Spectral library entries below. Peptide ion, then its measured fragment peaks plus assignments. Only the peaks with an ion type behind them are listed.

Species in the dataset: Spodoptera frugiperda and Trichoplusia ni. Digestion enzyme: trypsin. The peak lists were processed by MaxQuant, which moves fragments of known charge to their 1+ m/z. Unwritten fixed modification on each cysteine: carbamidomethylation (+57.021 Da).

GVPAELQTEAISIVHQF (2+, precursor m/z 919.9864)
  298.140 / 1.000 "internal PAE"
  431.204 / 0.666 "y3"
  110.072 / 0.365 "imm H"
  411.224 / 0.347 "internal PAEL"
  730.389 / 0.286 "y6"
  129.102 / 0.242 "a2"
  1144.600 / 0.229 "y10"
  530.274 / 0.180 "y4"
  294.145 / 0.177 "y2"
  277.117 / 0.165 "y2-NH3"
  276.134 / 0.143 "y2-H2O"
  120.081 / 0.139 "imm F"
  914.516 / 0.135 "y8"
  1385.747 / 0.118 "y12"
  1043.547 / 0.107 "y9"
  843.471 / 0.104 "y7"
  454.225 / 0.097 "b5"
  1255.641 / 0.087 "y11-NH3"
  1272.653 / 0.083 "y11"
  437.253 / 0.075 "internal SIVH"
  254.150 / 0.072 "b3"
  643.355 / 0.068 "y5"
  1514.774 / 0.048 "y13"
  157.097 / 0.047 "b2"
Confidence: 0.99